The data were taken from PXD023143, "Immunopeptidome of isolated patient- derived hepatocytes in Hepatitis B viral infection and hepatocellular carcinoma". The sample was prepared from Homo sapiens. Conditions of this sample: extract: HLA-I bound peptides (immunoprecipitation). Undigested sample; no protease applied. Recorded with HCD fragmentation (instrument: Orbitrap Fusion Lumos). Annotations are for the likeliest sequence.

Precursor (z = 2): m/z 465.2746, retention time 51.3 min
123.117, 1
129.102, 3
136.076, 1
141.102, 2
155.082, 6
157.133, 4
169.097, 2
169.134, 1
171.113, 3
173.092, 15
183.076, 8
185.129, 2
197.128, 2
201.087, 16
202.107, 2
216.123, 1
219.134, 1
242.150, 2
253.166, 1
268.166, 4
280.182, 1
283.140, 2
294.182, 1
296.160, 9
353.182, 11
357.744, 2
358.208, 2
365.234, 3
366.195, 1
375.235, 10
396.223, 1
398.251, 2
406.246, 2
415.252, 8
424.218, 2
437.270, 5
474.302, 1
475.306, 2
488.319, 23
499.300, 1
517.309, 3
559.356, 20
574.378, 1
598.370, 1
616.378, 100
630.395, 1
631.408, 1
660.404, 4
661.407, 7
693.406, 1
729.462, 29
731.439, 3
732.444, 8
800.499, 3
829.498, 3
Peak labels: 219.13 [y2]; 375.24 [y3]; 488.32 [y4]; 559.36 [y5]; 280.18 [y5^2]; 616.38 [y6]; 729.46 [y7]; 365.23 [y7^2]; 800.50 [y8]; 201.09 [b2]; 358.21 [y3-NH3]; 598.37 [y6-H2O]; 183.08 [b2-H2O]; 296.16 [b3-H2O]; 353.18 [b4-H2O]; 424.22 [b5-H2O]; 693.41 [b7-H2O]; 173.09 [a2]; 157.13 [int AL-CO]; 171.11 [int LG]; 185.13 [int AL]; 242.15 [int ALG]; 398.25 [int GAIR]
Sequence: EALGAIRTV
Reliability: very high, 99%
Modifications: none
Theoretical neutral mass: 928.5342 Da
Error: +0.5 ppm
Explained intensity: 77%
Backbone bonds with an ion: 7 of 8
Protein match: Phosphatidylcholine translocator ABCB4 (ABCB4, P21439)
Observed mass: 928.535 Da
Likely co-fragmented peptide: VPASVVSRI (2+), giving 197.13 [b2]; 268.17 [b3]; 474.30 [y4]; 660.40 [y6]; 731.44 [y7]